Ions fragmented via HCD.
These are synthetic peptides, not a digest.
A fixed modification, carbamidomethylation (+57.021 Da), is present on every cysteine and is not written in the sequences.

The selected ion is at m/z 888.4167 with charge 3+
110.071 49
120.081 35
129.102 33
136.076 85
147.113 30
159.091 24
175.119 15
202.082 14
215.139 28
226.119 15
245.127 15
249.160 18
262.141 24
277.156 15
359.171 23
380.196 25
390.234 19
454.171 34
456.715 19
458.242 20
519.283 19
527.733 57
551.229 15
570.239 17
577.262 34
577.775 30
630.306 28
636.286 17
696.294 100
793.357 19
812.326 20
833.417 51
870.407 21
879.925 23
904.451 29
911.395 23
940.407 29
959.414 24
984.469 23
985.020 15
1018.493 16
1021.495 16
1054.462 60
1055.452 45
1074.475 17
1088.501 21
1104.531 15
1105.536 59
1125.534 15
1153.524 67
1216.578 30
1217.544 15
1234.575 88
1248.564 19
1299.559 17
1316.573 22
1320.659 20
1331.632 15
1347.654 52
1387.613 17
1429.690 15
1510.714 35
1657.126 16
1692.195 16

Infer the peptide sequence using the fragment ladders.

With a charge of 3+, the precursor at m/z 888.4167 amounts to 2662.228 Da as a neutral molecule.

The y series is read from the C-terminus and starts from water plus a proton (19.018):
y1 147.113: +128.095 = K
y2 262.141: +115.028 = D
y3 390.234: +128.093 = K
y4 519.283: +129.049 = E
y6 833.417: +314.134 = a mass that would fit Q + W
y7 904.451: +71.034 = A
y8 1018.493: +114.042 = N
y9 1105.536: +87.043 = S
y10 1234.575: +129.039 = E
y11 1347.654: +113.079 = L/I
y12 1510.714: +163.060 = Y
Final y -> MH+: 1152.52 = a gap that this step does not resolve

b ladder (N-terminus first), start = proton (1.007):
b? 380.196: +379.189 = a gap that this step does not resolve
b? 696.294: +316.098 = a gap that this step does not resolve
b? 793.357: +97.063 = P
b? 940.407: +147.050 = F
b? 1054.462: +114.055 = N
b? 1153.524: +99.062 = V
b? 1316.573: +163.049 = Y

Reading, N- to C-terminus: <379.189><316.098>PFNVYLESNA<314.134>EKDK (unresolved stretches are given as masses). Mass does not tell L from I, so L stands for either.

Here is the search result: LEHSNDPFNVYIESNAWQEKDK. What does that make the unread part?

The gap of 379.189 is LEH, calculated 379.186.
The gap of 316.098 is SND, calculated 316.102.
The gap of 314.134 is WQ, calculated 314.138.
Whole peptide: calculated 2662.230 Da, measured 2662.228.

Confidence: almost certain, 99%
Peak annotations: 110.071 = H immonium, 120.081 = F immonium, 129.102 = y1-H2O, 136.076 = Y immonium, 147.113 = y1, 159.091 = W immonium, 202.082 = internal SN, 215.139 = a2, 245.127 = internal PF, 249.160 = internal YI-CO, 262.141 = y2, 277.156 = internal YI, 359.171 = internal PFN, 380.196 = b3, 390.234 = y3, 454.171 = internal HSND, 458.242 = internal PFNV, 519.283 = y4, 527.733 = b9²⁺, 577.262 = b10²⁺, 630.306 = y5-NH3, 696.294 = b6, 793.357 = b7, 833.417 = y6, 904.451 = y7, 940.407 = b8, 984.469 = y16²⁺, 1018.493 = y8, 1054.462 = b9, 1088.501 = y9-NH3, 1105.536 = y9, 1125.534 = a10, 1153.524 = b10, 1216.578 = y10-H2O, 1217.544 = y10-NH3, 1234.575 = y10, 1299.559 = b11-NH3, 1316.573 = b11, 1347.654 = y11, 1429.690 = b12, 1510.714 = y12